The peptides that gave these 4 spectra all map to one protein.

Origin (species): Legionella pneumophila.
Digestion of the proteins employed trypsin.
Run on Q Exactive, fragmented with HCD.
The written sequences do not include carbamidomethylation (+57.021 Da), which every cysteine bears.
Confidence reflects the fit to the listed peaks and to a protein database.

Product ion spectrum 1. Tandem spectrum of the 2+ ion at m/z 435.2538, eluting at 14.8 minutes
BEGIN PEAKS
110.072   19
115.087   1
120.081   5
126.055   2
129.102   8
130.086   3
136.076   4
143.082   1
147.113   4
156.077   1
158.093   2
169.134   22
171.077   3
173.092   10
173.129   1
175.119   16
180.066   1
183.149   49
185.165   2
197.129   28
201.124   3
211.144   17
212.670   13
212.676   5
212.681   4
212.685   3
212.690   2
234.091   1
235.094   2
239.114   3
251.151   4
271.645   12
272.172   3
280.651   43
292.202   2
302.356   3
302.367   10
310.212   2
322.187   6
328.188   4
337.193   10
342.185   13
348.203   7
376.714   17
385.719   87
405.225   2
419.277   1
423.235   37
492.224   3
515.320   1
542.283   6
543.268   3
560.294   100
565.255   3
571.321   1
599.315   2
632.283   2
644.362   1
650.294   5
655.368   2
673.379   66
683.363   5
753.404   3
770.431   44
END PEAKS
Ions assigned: 175.12 -> y1; 322.19 -> y2; 423.24 -> y3; 560.29 -> y4; 280.65 -> y4++; 673.38 -> y5; 337.19 -> y5++; 770.43 -> y6; 385.72 -> y6++; 197.13 -> b2; 310.21 -> b3; 158.09 -> y1-NH3; 405.23 -> y3-H2O; 542.28 -> y4-H2O; 543.27 -> y4-NH3; 271.65 -> y4-H2O++; 655.37 -> y5-H2O; 328.19 -> y5-H2O++; 753.40 -> y6-NH3; 376.71 -> y6-H2O++; 292.20 -> b3-H2O; 169.13 -> a2; 183.15 -> int PL-CO; 211.14 -> int PL; 239.11 -> int HT; 251.15 -> int LH; 348.20 -> int PLH; 110.07 -> immonium H; 120.08 -> immonium F
Best hit: VPLHTFR (0.99)

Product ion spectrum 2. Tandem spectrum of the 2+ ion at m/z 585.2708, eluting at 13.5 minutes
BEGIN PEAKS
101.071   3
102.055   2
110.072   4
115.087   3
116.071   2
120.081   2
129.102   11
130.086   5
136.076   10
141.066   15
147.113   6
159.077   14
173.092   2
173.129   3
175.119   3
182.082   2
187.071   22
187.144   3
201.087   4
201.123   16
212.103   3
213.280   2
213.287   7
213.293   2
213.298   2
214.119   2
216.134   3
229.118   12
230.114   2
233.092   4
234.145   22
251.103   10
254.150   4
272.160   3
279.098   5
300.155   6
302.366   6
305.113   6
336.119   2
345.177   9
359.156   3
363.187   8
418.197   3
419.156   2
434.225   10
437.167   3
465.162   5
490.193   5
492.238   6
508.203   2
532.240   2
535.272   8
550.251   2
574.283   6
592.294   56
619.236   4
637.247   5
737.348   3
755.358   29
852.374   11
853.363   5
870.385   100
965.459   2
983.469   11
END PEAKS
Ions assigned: 147.11 -> y1; 234.15 -> y2; 363.19 -> y3; 434.23 -> y4; 535.27 -> y5; 592.29 -> y6; 755.36 -> y7; 870.39 -> y8; 983.47 -> y9; 492.24 -> y9++; 187.07 -> b2; 300.16 -> b3; 129.10 -> y1-H2O; 130.09 -> y1-NH3; 216.13 -> y2-H2O; 345.18 -> y3-H2O; 574.28 -> y6-H2O; 737.35 -> y7-H2O; 852.37 -> y8-H2O; 853.36 -> y8-NH3; 965.46 -> y9-H2O; 159.08 -> a2; 272.16 -> a3; 173.09 -> int TA; 201.09 -> int AE; 201.12 -> int DI-CO; 212.10 -> int GTA-H2O; 229.12 -> int DI; 230.11 -> int GTA; 251.10 -> int DY-CO; 279.10 -> int DY; 336.12 -> int DYG; 359.16 -> int GTAE; 437.17 -> int DYGT; 102.06 -> immonium E; 136.08 -> immonium Y
Best hit: ADIDYGTAESK (0.99)

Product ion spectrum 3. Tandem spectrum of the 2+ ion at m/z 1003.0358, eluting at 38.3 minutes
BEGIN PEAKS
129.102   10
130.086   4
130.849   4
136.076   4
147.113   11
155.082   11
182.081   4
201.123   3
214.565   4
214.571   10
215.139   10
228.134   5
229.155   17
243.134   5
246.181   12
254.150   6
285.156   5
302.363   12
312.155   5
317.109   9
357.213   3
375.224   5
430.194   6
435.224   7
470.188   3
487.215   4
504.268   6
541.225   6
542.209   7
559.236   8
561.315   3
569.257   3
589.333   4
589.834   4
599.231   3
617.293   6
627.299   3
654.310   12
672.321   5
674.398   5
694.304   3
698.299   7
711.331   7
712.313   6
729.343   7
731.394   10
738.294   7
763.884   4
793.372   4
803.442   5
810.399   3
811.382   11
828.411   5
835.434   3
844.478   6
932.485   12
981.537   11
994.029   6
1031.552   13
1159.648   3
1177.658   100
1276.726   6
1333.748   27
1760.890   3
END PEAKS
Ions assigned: 147.11 -> y1; 246.18 -> y2; 375.22 -> y3; 504.27 -> y4; 731.39 -> y6; 844.48 -> y7; 981.54 -> y8; 1177.66 -> y10; 589.33 -> y10++; 1276.73 -> y11; 1333.75 -> y12; 243.13 -> b2; 559.24 -> b5; 672.32 -> b6; 729.34 -> b7; 828.41 -> b8; 129.10 -> y1-H2O; 130.09 -> y1-NH3; 229.16 -> y2-NH3; 357.21 -> y3-H2O; 1159.65 -> y10-H2O; 312.16 -> b3-H2O; 541.23 -> b5-H2O; 542.21 -> b5-NH3; 654.31 -> b6-H2O; 711.33 -> b7-H2O; 712.31 -> b7-NH3; 810.40 -> b8-H2O; 811.38 -> b8-NH3; 215.14 -> a2; 994.03 -> precursor-H2O++; 201.12 -> int IS; 228.13 -> int NL; 254.15 -> int GVP; 285.16 -> int NLG; 317.11 -> int SDN; 430.19 -> int ISDN; 561.32 -> int PVHLN; 674.40 -> int PVHLNI; 589.83 -> y10++ isotope
Best hit: EISDNLGVPVHLNIEEVK (0.99)

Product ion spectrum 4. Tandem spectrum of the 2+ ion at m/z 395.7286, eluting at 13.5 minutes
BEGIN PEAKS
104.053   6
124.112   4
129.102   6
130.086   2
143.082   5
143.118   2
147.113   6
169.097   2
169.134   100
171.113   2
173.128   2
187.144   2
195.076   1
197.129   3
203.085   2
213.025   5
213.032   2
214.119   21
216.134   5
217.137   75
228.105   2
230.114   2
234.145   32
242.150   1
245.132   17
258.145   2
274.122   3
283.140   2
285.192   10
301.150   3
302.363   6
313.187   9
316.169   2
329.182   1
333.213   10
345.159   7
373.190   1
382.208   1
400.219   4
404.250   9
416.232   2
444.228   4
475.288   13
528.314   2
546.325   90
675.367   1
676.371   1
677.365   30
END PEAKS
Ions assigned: 147.11 -> y1; 234.15 -> y2; 333.21 -> y3; 404.25 -> y4; 475.29 -> y5; 546.33 -> y6; 677.37 -> y7; 245.13 -> b2; 316.17 -> b3; 129.10 -> y1-H2O; 130.09 -> y1-NH3; 216.13 -> y2-H2O; 528.31 -> y6-H2O; 217.14 -> a2; 143.08 -> int AA; 143.12 -> int AV-CO; 171.11 -> int AV; 203.09 -> int MA; 214.12 -> int AAA; 242.15 -> int AAV; 258.15 -> int AVS; 274.12 -> int MAA; 313.19 -> int AAAV; 329.18 -> int AAVS; 345.16 -> int MAAA; 104.05 -> immonium M
Best hit: LMAAAVSK (0.99)

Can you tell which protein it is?
Small ribosomal subunit protein uS3 (rpsC, Q5ZYN7).

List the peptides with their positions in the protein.
LMAAAVSK (46-53), EISDNLGVPVHLNIEEVK (89-106), VPLHTFR (172-178), ADIDYGTAESK (179-189).

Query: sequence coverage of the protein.
44 of its 218 residues (20%).